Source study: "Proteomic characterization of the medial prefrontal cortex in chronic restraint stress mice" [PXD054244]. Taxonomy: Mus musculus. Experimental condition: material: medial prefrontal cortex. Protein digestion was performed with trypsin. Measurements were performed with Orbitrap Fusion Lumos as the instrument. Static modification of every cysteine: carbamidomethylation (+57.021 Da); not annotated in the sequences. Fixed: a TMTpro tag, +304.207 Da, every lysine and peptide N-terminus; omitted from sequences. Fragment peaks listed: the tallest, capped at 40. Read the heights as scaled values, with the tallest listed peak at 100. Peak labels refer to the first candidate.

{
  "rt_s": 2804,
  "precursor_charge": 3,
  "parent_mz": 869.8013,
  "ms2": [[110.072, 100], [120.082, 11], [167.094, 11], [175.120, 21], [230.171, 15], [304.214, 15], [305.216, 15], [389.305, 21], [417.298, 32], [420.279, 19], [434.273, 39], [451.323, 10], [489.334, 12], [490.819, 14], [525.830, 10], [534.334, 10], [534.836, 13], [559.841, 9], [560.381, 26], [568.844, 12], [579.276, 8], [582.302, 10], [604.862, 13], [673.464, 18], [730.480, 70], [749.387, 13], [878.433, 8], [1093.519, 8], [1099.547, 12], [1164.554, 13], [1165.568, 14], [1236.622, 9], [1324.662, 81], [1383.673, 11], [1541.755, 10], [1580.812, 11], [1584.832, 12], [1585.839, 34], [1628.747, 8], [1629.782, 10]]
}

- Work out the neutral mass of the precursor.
  In daltons, 2606.382, from (m/z − 1.00728) × 3.

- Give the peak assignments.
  [(175.12, "y1+"), (579.28, "y5+"), (749.39, "y7+"), (878.43, "y8+"), (1093.52, "y10+"), (1164.55, "y11+"), (489.33, "b2+"), (560.38, "b3+"), (673.46, "b4+"), (730.48, "b5+"), (434.27, "b6++"), (490.82, "b7++"), (534.33, "b8++"), (568.84, "b9-H2O++"), (110.07, "H immonium"), (120.08, "F immonium"), (305.22, "tag ion"), (534.84, "b8++ iso1")]

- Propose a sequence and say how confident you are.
  1. ALALGHLSSAFAASQEAVTSSER: 0.99

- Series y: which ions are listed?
  y1, y5, y7, y8, y10 and y11.

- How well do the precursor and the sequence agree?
  The error is +7.5 ppm relative to the theoretical m/z of 869.7948.

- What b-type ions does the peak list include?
  b2, b3, b4, b5, b6, b7 and b8.

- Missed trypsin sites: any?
  None present.